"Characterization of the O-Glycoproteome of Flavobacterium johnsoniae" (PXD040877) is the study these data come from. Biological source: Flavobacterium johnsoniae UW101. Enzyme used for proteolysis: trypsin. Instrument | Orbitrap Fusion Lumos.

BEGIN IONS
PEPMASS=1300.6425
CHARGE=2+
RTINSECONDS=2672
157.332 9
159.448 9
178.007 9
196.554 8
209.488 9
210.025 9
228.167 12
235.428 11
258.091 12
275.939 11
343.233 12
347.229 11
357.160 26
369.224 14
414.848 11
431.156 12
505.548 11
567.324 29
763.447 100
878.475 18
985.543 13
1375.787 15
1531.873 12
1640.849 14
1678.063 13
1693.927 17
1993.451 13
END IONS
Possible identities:
* DSSPTPC(cam)VYAM(ox)TGIIIDPVPTPPR (60%)
Peak annotations: 357.160 (internal PC(cam)V); 369.224 (y3); 567.324 (y5); 763.447 (y7); 878.475 (y8); 1375.787 (y13)